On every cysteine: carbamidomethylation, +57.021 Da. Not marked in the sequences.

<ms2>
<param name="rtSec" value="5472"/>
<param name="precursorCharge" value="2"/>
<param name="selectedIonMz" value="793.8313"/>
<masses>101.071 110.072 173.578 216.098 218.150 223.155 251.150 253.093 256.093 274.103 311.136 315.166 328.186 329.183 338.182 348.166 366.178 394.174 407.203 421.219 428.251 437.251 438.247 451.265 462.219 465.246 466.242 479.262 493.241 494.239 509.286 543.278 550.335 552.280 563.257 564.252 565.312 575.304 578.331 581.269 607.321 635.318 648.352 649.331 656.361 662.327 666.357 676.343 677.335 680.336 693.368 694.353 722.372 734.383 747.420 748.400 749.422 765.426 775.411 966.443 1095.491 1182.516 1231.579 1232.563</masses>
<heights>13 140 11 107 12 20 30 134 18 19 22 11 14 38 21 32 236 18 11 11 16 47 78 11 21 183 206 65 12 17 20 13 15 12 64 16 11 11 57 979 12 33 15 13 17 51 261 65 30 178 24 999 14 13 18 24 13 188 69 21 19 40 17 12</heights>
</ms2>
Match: EGSMSEDEFIDEAK (very likely, 90%)
Molecular formula: C65H99N15O29S
Theoretical neutral mass: 1585.6454 Da
Matched intensity: 4%
Bonds covered: 8 of 13
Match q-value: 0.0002
Neutral mass: 1585.648 Da
Residues the ladder does not order: E1-S3, D7-E8, D11-E12, A13-K14
Peak labels: y2 at 218.150; y4 at 462.219; y5 at 575.304; y6 at 722.372; y8 at 966.443; y9 at 1095.491; y10 at 1182.516; b3 at 274.103; y3-H2O at 329.183; b3-H2O at 256.093

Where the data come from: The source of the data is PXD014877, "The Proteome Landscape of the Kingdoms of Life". Experimental condition: organism: Gallus gallus; fraction: high-pH fraction 7. The peptides result from digestion with trypsin. Fragmentation: HCD; instrument: Q Exactive.